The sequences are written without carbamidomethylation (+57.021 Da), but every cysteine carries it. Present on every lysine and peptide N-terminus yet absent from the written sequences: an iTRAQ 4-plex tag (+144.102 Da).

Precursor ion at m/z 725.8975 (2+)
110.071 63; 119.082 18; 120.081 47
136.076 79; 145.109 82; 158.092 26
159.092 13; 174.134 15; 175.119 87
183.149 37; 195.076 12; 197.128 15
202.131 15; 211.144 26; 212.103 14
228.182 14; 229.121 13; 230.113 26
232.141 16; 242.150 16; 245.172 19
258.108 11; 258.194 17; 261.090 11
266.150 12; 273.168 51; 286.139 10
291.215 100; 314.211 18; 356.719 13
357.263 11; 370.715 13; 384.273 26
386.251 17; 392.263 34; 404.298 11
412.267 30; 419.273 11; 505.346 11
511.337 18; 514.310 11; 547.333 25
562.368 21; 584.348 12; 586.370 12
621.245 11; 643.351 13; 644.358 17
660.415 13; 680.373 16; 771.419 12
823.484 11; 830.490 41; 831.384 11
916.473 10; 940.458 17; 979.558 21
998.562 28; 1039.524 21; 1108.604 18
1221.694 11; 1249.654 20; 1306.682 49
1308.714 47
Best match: GPIVMELQTYR
Match confidence: 0.99
PTMs: only the fixed ones | Chemical formula: C62[13C]3H107N16[15N]O18S | Calculated mass: 1449.7772 Da | Error: +2.3 ppm | Intensity explained: 30% | Protein: Pyruvate dehydrogenase E1 component subunit alpha, testis-specific form, mitochondrial (Pdha2, P35487) | Species: Mus musculus | Order taken from the database: P2-I3, M5-E6, L7-Y10
Fragment matches: imm. Y (136.076); intact tag (145.109); y1-NH3+ (158.092); a1+ (174.134); y1+ (175.119); b1+ (202.131); a3+ (384.273); b3+ (412.267); b4+ (511.337); y5+ (680.373); b6+ (771.419); y7+ (940.458); y8+ (1039.524); y10+ (1249.654)

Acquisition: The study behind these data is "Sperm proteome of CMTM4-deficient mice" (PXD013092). In terms of species, the sample is from Mus musculus. Sample details: material: sperm; itraq mix: Cmtm4 knockout and wild type. Cleavage enzyme: trypsin. Source instrument: Q Exactive.